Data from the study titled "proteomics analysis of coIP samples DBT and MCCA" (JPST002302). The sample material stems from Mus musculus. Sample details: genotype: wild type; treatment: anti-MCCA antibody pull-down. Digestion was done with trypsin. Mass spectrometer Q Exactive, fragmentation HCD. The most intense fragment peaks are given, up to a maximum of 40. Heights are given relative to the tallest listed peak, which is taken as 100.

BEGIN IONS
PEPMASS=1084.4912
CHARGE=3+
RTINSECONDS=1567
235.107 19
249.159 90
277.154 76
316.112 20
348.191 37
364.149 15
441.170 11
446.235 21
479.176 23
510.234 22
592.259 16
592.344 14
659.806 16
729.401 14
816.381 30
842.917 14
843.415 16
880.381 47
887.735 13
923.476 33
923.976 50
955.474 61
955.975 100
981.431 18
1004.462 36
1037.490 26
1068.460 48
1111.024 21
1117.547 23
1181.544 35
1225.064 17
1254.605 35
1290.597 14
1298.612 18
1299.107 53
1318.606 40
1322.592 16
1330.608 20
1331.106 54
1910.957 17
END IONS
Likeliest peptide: IYAEDPDNNFM[Dioxidation]PGAGPLVHLSTPSADM[Oxidation]STR
Posterior probability: 35%
Runners-up: nothing close
Precursor neutral mass: 3250.452 Da
Matched peaks:
mz,ion
510.234,y4
880.381,y8
981.431,y9
1068.460,y10
1181.544,y11
1318.606,y12
659.806,y12++
842.917,y16++
955.474,y19++
1330.608,y25++
277.154,b2
348.191,b3
592.259,b5
446.235,y4-CH4SO
816.381,y8-CH4SO
1004.462,y10-CH4SO
1117.547,y11-CH4SO
1254.605,y12-CH4SO
923.476,y19-CH4SO++
1298.612,y25-CH4SO++
249.159,a2
235.107,internal YA
316.112,internal AED
364.149,internal YAE
441.170,internal PDNN
479.176,internal YAED
843.415,y16++ isotope
923.976,y19-CH4SO++ isotope
955.975,y19++ isotope
1299.107,y25-CH4SO++ isotope
1331.106,y25++ isotope